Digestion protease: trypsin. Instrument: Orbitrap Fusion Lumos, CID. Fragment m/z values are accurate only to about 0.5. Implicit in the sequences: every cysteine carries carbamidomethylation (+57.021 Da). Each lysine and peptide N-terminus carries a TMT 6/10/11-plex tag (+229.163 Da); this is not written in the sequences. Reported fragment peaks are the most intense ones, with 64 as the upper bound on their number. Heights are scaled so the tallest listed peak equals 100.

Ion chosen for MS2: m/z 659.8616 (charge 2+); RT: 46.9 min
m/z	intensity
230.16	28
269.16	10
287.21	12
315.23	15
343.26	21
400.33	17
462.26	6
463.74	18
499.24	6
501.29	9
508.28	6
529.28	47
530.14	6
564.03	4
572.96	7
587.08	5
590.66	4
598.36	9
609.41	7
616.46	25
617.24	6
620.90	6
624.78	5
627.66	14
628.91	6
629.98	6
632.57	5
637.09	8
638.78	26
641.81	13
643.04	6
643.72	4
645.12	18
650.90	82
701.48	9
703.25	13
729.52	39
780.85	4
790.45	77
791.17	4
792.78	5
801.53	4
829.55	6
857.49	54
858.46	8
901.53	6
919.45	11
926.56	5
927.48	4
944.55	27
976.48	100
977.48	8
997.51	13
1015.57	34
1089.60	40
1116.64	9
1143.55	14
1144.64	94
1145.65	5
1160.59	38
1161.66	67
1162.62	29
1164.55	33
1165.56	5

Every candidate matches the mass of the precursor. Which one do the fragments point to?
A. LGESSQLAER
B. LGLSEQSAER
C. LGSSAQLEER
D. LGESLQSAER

It's D: LGESLQSAER.

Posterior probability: 0.99
Assignments: 315.23 (a1), 343.26 (b1), 400.33 (b2), 462.26 (y4), 501.29 (a3), 529.28 (b3), 530.14 (b3 iso1), 598.36 (b4-H2O), 616.46 (b4), 650.90 (prec-H2O++), 701.48 (a5), 703.25 (y6), 729.52 (b5), 790.45 (y7), 829.55 (a6), 857.49 (b6), 858.46 (b6 iso1), 901.53 (y8-H2O), 919.45 (y8), 926.56 (b7-H2O), 944.55 (b7), 976.48 (y9), 977.48 (y9 iso1), 997.51 (b8-H2O), 1015.57 (b8), 1116.64 (a9), 1144.64 (b9), 1145.65 (b9 iso1)